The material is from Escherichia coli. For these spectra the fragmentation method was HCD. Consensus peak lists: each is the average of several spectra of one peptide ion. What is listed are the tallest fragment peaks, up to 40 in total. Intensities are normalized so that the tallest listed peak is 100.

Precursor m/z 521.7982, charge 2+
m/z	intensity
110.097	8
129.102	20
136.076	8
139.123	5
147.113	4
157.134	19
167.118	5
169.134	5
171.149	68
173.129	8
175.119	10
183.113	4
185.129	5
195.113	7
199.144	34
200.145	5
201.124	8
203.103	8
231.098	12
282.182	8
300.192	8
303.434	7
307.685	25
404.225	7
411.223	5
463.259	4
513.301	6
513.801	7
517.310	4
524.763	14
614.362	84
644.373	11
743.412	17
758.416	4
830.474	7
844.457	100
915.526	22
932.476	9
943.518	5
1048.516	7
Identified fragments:
175.119  y1
404.225  y4
517.310  y5
614.362  y6
307.685  y6(2+)
743.412  y7
844.457  y8
943.518  y9
199.144  b2
300.192  b3
463.259  y9-H2O(2+)
282.182  b3-H2O
411.223  b4-H2O
171.149  a2
157.134  internal LA-CO
173.129  internal VT-CO
183.113  internal VT-H2O
185.129  internal LA
201.124  internal VT
203.103  internal TE-CO
231.098  internal TE
200.145  b2 isotope
Rank 1: VVTEPLAGTR - 99%
Mods: none; Chemical formula: C45H79N13O15; Theoretical neutral mass: 1041.5819 Da; Bonds covered: 7 of 9; Order not shown by the fragments: A7-T9